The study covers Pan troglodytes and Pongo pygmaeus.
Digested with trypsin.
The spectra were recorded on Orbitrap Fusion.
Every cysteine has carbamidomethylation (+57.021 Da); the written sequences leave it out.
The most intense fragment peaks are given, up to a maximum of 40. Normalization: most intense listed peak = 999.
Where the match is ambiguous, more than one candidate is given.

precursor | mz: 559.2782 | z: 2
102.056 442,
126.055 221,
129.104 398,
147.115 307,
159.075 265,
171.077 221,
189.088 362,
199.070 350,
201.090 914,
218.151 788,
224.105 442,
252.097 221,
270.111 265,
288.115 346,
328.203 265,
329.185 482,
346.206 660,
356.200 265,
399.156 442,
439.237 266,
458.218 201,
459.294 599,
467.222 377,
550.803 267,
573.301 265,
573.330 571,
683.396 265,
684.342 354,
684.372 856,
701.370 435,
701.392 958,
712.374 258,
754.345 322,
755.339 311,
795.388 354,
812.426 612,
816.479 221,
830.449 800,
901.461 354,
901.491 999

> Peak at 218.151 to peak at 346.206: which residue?
The match is glutamine (Q): gap 128.055, residue mass 128.059.

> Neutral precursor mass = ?
Mass (neutral) 1116.542 Da, computed as (m/z − 1.00728) × 2.

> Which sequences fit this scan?
ESAEQNLQAK (prob. 99%)

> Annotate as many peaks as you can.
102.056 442 a1,
126.055 221 n/a,
129.104 398 n/a,
147.115 307 y1,
159.075 265 internal-SA,
171.077 221 n/a,
189.088 362 a2,
199.070 350 b2-H2O,
201.090 914 n/a,
218.151 788 y2,
224.105 442 n/a,
252.097 221 n/a,
270.111 265 b3-H2O,
288.115 346 b3,
328.203 265 n/a,
329.185 482 y3-NH3,
346.206 660 y3,
356.200 265 n/a,
399.156 442 b4-H2O,
439.237 266 n/a,
458.218 201 n/a,
459.294 599 y4,
467.222 377 n/a,
550.803 267 n/a,
573.301 265 n/a,
573.330 571 y5,
683.396 265 n/a,
684.342 354 n/a,
684.372 856 y6-NH3,
701.370 435 n/a,
701.392 958 y6,
712.374 258 n/a,
754.345 322 b7-H2O,
755.339 311 n/a,
795.388 354 n/a,
812.426 612 y7-H2O,
816.479 221 n/a,
830.449 800 y7,
901.461 354 y8,
901.491 999 n/a

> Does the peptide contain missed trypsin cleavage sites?
None were missed.

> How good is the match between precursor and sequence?
m/z (calc) = 559.2778; error = +0.7 ppm.